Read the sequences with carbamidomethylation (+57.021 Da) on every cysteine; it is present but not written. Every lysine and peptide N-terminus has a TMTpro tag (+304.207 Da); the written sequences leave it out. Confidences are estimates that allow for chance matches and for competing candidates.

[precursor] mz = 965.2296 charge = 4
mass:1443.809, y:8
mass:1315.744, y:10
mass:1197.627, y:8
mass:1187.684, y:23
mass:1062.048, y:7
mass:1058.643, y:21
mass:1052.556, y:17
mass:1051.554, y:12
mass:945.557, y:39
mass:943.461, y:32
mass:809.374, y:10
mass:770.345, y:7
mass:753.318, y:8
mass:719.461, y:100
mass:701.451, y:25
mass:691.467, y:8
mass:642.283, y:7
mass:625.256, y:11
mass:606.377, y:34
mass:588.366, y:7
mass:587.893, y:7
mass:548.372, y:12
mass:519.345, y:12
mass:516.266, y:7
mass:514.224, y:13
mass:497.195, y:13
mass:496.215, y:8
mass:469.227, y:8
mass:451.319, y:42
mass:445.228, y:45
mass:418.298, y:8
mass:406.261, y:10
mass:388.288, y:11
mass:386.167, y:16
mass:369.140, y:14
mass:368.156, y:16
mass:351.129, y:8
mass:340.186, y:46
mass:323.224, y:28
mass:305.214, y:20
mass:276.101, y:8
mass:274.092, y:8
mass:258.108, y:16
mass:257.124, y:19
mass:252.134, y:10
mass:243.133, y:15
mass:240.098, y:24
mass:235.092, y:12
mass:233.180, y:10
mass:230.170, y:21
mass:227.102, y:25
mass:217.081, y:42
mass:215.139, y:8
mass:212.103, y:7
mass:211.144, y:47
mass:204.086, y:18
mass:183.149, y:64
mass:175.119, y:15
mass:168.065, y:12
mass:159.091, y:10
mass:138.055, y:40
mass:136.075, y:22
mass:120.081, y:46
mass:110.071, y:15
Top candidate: TLSLPELEQQQEQQQEQQQEQVQM[Oxidation]LAPLES (confidence 90%)
Formula: C156[13C]7H266N42[15N]2O61S | Theoretical neutral mass: 3856.8961 Da | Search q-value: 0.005 | Source protein: Apolipoprotein A-IV (APOA4, P06727)
Marked peaks: 217.081: y2-H2O+ | 235.092: y2+ | 305.214: cleaved tag | 340.186: int. LPE | 368.156: int. EQQ-H2O | 386.167: int. EQQ | 406.261: b1+ | 445.228: y4+ | 469.227: int. PELE | 514.224: int. EQQQ | 516.266: y5+ | 519.345: b2+ | 588.366: b3-H2O+ | 606.377: b3+ | 691.467: a4+ | 701.451: b4-H2O+ | 719.461: b4+ | 945.557: b6+ | 1058.643: b7+ | 1187.684: b8+ | 1315.744: b9+ | 1443.809: b10+

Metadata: The origin of the sample is Homo sapiens. The peptides result from digestion with trypsin. The measurements used Orbitrap Exploris 480 as the mass spectrometer and HCD for fragmentation.